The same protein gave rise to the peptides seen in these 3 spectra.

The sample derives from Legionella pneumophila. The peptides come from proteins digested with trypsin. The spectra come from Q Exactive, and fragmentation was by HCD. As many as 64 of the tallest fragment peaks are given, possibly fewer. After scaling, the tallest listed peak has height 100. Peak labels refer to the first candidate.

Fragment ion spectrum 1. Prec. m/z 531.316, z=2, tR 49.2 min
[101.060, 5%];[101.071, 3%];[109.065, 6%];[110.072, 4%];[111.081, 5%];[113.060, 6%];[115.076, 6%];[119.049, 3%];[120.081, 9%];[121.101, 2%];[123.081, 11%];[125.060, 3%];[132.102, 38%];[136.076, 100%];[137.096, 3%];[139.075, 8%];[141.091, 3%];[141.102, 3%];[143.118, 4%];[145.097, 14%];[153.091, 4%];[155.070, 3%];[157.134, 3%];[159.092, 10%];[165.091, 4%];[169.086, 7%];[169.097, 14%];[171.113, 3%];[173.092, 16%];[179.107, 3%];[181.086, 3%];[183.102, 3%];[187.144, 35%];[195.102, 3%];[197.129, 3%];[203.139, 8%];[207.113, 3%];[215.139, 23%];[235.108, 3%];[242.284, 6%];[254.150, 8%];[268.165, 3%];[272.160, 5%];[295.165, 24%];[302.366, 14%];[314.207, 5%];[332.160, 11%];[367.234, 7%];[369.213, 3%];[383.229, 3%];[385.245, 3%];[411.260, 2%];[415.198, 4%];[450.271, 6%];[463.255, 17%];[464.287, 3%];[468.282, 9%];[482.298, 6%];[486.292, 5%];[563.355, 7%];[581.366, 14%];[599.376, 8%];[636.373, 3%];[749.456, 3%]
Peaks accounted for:
132.102 y1
136.076 Y immonium
141.102 internal PA-28
143.118 internal VA-28
145.097 internal AT-28
169.097 internal PA
171.113 internal VA
173.092 internal AT
187.144 a2
197.129 b2-18
207.113 internal AY-28
215.139 b2
235.108 internal AY
254.150 internal VAT-18
272.160 internal VAT
295.165 y2
314.207 b3
332.160 internal PAY
367.234 b4-18
383.229 internal ATLP
385.245 b4
463.255 y4
468.282 b5-18
486.292 b5
581.366 b6-18
599.376 b6
749.456 b8-18
Matches:
#1 TLVATLPAYL (0.99)

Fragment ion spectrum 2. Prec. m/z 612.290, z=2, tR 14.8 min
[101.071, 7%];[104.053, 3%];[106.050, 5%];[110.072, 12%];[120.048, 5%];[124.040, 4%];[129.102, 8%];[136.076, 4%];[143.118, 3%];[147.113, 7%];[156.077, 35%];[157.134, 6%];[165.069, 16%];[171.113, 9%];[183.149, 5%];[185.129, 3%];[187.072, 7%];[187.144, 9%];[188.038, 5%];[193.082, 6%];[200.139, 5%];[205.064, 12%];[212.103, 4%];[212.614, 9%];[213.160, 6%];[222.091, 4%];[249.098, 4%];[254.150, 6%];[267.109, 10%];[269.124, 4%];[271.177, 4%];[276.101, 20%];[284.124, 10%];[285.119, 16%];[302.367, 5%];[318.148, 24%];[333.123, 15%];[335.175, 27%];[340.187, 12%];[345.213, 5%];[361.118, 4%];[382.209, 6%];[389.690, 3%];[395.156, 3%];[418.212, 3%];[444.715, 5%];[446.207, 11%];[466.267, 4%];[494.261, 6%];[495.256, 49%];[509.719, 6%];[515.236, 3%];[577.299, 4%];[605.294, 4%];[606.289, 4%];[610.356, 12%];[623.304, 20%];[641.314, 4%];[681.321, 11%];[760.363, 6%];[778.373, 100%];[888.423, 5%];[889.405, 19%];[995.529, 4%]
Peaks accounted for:
101.071 Q immonium
104.053 M immonium
110.072 H immonium
143.118 a2
156.077 y1
171.113 b2
187.072 internal GE
205.064 internal GM[Oxidation]
254.150 b3-64
267.109 y2-18
276.101 internal M[Oxidation]Q
284.124 internal PGE
285.119 y2
318.148 b3
333.123 internal GM[Oxidation]Q
340.187 internal EPI
382.209 b4-64
389.690 y7(2+)
418.212 a4
444.715 y8-18(2+)
446.207 b4
494.261 internal PGEPI
495.256 y4
606.289 y5-18
623.304 internal PGEPIE
681.321 y6
760.363 y7-18
778.373 y7
888.423 y8-18
889.405 y8-17
Matches:
#1 LGM[Oxidation]QPGEPIEH (0.99)

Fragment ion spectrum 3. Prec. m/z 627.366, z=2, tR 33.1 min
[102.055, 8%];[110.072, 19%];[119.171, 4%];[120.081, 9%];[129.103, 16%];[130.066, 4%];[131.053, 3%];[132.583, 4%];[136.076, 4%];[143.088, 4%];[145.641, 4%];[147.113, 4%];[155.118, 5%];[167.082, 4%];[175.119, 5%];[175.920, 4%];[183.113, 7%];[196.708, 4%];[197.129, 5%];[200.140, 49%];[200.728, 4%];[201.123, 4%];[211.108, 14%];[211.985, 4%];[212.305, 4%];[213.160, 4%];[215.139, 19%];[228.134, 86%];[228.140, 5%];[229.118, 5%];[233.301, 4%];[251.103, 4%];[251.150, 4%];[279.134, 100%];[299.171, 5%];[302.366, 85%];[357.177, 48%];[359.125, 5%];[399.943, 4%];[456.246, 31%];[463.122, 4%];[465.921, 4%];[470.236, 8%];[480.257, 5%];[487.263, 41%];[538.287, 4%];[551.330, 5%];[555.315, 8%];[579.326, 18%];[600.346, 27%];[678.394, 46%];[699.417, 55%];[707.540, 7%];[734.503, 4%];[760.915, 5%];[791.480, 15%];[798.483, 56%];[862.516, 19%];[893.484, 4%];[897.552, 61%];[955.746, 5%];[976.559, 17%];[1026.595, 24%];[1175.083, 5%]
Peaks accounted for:
102.055 E immonium
175.119 y1
200.140 a2
201.123 internal EV-28
211.108 b2-17
213.160 internal VI
228.134 b2
229.118 internal EV
357.177 b3
456.246 b4
470.236 y4-17
487.263 y4
538.287 b5-17
555.315 b5
600.346 y5
699.417 y6
798.483 y7
897.552 y8
1026.595 y9
Matches:
#1 NLEVVVIPTNR (0.99)

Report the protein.
Protein translocase subunit SecA (secA, Q5ZVH7).

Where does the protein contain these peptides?
TLVATLPAYL (109-118), NLEVVVIPTNR (401-411), LGMQPGEPIEH (606-616).

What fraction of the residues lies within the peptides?
32 of 896 amino acid residues (4%).